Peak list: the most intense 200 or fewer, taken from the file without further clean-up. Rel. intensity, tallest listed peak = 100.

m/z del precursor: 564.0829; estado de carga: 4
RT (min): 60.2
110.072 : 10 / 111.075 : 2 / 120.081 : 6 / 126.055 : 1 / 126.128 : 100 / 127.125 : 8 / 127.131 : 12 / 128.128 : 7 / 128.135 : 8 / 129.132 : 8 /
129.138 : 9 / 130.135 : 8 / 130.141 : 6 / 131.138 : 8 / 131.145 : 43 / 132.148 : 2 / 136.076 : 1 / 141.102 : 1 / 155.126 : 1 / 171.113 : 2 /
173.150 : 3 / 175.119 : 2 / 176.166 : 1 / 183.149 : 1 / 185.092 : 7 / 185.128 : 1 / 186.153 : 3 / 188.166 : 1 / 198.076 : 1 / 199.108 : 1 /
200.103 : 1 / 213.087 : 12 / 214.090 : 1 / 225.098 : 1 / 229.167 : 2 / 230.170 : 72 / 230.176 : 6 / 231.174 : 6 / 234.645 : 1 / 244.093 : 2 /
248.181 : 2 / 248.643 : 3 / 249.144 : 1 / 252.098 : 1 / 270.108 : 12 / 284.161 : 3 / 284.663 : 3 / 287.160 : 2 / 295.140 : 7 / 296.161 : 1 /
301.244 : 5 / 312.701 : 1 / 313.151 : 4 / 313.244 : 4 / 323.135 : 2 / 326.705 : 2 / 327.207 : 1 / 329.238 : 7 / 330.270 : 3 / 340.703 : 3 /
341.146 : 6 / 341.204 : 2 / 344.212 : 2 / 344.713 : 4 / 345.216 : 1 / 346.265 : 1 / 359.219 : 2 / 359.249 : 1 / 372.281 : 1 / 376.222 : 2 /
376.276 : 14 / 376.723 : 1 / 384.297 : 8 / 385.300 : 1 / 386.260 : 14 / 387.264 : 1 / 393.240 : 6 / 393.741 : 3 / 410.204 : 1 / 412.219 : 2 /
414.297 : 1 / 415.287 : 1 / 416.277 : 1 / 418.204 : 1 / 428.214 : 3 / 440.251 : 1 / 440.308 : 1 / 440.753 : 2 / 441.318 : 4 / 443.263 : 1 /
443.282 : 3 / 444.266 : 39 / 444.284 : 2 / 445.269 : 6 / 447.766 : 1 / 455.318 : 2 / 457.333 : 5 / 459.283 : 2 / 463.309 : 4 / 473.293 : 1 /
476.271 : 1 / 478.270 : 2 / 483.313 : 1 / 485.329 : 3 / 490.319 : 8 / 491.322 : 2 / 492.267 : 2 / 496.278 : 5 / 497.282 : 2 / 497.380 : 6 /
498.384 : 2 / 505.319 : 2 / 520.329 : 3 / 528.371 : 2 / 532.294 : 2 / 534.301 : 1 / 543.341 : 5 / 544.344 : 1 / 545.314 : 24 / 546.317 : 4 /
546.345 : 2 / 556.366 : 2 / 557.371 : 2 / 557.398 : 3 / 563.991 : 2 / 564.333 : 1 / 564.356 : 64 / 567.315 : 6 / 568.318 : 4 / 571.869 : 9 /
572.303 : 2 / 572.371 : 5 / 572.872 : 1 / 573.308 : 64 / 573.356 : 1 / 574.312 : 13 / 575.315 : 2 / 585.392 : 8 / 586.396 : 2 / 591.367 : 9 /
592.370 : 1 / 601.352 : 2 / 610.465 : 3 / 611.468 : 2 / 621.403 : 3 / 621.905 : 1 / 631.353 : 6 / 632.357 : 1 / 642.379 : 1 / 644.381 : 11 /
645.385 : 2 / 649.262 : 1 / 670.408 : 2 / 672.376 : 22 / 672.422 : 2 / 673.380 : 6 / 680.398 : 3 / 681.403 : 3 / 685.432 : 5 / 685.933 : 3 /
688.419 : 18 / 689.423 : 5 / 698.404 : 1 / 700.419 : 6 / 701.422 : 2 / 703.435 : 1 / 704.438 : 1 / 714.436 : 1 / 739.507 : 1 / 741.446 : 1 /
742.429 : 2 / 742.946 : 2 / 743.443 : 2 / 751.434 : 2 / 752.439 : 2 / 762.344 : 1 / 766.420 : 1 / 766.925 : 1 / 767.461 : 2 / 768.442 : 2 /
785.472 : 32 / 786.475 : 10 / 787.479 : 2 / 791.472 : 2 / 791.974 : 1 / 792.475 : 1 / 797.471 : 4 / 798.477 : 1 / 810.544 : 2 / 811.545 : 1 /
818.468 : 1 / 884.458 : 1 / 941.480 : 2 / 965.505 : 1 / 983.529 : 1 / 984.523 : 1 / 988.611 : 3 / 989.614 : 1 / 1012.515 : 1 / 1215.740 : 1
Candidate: [TMT6plex]-VDEVPDGAVK[TMT6plex]PPTNK[TMT6plex] (confident, 99%)
PTMs: a TMT 6/10/11-plex tag on the N-terminus, a TMT 6/10/11-plex tag on K10 and a TMT 6/10/11-plex tag on K15
Chemical formula: C92[13C]12H172N21[15N]3O30
Calculated monoisotopic mass: 2252.2985 Da
Precursor error: +1.8 ppm
Bond coverage: 14 of 14
Protein match: PC4 and SFRS1-interacting protein (PSIP1, O75475)
Measured neutral mass: 2252.302 Da
Order not fixed by the main ion series: none
Identified fragments: 376.276 y1, 490.319 y2, 591.367 y3, 688.419 y4, 344.713 y4^2, 785.472 y5, 393.240 y5^2, 571.869 y6^2, 621.403 y7^2, 685.432 y9^2, 742.946 y10^2, 791.472 y11^2, 329.238 b1, 444.266 b2, 573.308 b3, 672.376 b4, 884.458 b6, 941.480 b7, 1012.515 b8, 359.249 y1-NH3, 473.293 y2-NH3, 573.356 y3-H2O, 670.408 y4-H2O, 767.461 y5-H2O, 768.442 y5-NH3, 301.244 a1, 545.314 a3, 644.381 a4, 984.523 a8, 171.113 AV internal, 185.092 PD-CO internal, 199.108 PT internal, 213.087 PD internal, 244.093 DGA internal, 270.108 PDG internal, 295.140 PTN-H2O internal, 296.161 PPT internal, 313.151 PTN internal, 341.146 PDGA internal, 410.204 PPTN internal, 455.318 K[TMT6plex]P internal, 457.333 VK[TMT6plex] internal, 528.371 AVK[TMT6plex] internal, 585.392 GAVK[TMT6plex] internal, 797.471 PDGAVK[TMT6plex] internal, 230.170 tag ion, 126.128 reporter, 127.125 reporter, 127.131 reporter, 128.128 reporter, 128.135 reporter, 129.132 reporter, 129.138 reporter, 130.135 reporter, 130.141 reporter, 131.138 reporter, 131.145 reporter, 132.148 reporter 13C, 214.090 PD internal 13C, 231.174 tag ion 13C, 345.216 y4^2 13C, 393.741 y5^2 13C, 445.269 b2 13C, 491.322 y2 13C, 546.317 a3 13C, 572.371 y6^2 13C, 572.872 y6^2 13C2, 574.312 b3 13C, 575.315 b3 13C2, 586.396 GAVK[TMT6plex] internal 13C, 592.370 y3 13C, 621.905 y7^2 13C, 645.385 a4 13C, 673.380 b4 13C, 685.933 y9^2 13C, 689.423 y4 13C, 743.443 y10^2 13C, 786.475 y5 13C, 787.479 y5 13C2, 791.974 y11^2 13C, 792.475 y11^2 13C2, 798.477 PDGAVK[TMT6plex] internal 13C

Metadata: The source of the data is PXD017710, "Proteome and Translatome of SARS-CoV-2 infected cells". The analysed material came from Homo sapiens. The sample: run type: fraction series; material: cells; fraction: 4. Protease used: trypsin. MS/MS on Q Exactive HF, fragmentation by HCD.